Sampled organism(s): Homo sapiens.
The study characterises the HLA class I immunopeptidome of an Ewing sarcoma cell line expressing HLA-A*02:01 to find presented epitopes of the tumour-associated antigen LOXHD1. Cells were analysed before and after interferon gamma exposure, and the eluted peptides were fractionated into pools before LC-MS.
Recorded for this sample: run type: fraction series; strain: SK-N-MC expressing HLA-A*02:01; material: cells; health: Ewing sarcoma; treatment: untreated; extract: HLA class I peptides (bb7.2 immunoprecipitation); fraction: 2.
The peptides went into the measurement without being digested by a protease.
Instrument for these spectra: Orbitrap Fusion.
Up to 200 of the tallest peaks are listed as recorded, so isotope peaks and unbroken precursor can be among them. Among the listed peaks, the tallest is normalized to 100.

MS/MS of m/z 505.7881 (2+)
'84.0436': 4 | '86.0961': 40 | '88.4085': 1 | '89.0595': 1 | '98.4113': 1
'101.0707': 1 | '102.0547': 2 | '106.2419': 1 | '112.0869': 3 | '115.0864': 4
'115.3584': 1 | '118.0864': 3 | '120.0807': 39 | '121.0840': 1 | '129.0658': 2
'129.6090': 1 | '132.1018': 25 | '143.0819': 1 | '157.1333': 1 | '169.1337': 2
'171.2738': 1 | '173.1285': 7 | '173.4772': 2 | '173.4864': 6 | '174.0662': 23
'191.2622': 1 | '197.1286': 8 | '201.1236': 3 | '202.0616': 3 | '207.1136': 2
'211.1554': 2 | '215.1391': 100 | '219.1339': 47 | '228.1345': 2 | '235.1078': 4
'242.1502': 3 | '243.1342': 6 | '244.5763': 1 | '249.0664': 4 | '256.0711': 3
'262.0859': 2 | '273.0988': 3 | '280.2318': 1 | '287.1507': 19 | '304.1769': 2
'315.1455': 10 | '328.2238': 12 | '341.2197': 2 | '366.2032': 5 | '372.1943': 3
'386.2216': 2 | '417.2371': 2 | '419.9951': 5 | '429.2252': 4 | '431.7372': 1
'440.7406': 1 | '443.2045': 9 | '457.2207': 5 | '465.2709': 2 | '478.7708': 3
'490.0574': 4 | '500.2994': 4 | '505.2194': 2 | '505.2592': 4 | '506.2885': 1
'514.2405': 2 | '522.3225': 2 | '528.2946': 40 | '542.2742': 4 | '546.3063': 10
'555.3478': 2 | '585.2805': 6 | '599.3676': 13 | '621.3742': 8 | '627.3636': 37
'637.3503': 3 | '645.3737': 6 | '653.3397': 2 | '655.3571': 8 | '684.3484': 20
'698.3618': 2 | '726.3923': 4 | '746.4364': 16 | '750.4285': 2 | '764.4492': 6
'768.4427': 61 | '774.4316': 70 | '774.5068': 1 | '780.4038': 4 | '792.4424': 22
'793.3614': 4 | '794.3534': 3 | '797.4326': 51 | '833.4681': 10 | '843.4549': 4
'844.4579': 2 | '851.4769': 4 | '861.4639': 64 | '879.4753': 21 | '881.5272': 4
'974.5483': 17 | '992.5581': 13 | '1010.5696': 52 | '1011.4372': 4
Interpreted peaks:
132.10  y1 +L
219.13  y2 +S
366.20  y3 +F
465.27  y4 +V
621.37  y5 +R
768.44  y6 +F
881.53  y7 +L
243.13  b2 +EL
546.31  b4 +FR
645.37  b5 +V
792.44  b6 +F
879.48  b7 +S
201.12  y2-H2O
750.43  y6-H2O
372.19  b3-H2O
528.29  b4-H2O
627.36  b5-H2O
774.43  b6-H2O
861.46  b7-H2O
102.05  a1
215.14  a2
764.45  a6
851.48  a7
1010.57  precursor
207.11  internal-FS-CO
235.11  internal-FS
304.18  internal-FR
84.04  imm(E-H2O)
86.10  imm(L/I)
112.09  imm(R-NH3)
120.08  imm(F)
121.08  imm(F) iso1
Best match: ELFRVFSL
Match confidence: almost certain
Mods: none | Formula: C49H75N11O12 | Theoretical neutral mass: 1009.5597 Da | Mass error: +2.0 ppm | Matched intensity: 65% | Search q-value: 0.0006 | Protein: U5 small nuclear ribonucleoprotein 200 kDa helicase (SNRNP200, O75643) | Protein's organism: Homo sapiens | Observed mass: 1009.562 Da | Order not fixed by the main ion series: none